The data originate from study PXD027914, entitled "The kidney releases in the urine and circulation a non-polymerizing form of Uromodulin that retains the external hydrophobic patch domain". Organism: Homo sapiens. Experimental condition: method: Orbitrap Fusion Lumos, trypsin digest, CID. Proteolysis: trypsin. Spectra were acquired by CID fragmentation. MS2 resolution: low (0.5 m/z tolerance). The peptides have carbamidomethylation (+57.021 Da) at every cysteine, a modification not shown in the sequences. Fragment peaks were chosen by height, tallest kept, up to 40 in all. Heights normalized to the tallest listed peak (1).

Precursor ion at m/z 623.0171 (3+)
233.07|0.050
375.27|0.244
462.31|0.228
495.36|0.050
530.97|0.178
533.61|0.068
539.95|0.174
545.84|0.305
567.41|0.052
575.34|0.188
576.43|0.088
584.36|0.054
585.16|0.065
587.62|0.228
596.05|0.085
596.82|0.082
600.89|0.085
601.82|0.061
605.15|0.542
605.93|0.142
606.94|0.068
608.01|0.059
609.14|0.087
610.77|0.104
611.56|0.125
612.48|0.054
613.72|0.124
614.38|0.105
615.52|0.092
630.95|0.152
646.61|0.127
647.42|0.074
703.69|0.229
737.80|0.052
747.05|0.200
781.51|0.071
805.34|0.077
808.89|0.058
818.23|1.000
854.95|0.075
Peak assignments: y3 = 375.27; y4 = 462.31; y5 = 575.34; y16^2 = 818.23; b2 = 233.07; b12^2 = 611.56; b14^2 = 703.69; b15^2 = 747.05; b11-H2O^2 = 545.84; b16-H2O^2 = 781.51; y5 isotope = 576.43
Call: TMPPLPLEATGLALSSLR
Conf.: strong, 90%
Formula: C83H143N21O25S; Monoisotopic mass: 1866.0285 Da; Error: +0.5 ppm; Bond coverage: 5 of 17; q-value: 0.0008; Protein: Monocyte differentiation antigen CD14 (CD14, P08571); Residues: 131-148; Organism: Homo sapiens; Observed mass: 1866.029 Da; Cleavage: one end was not made by the enzyme; Order not shown by the fragments: T1-M2, P3-L12, S16-R18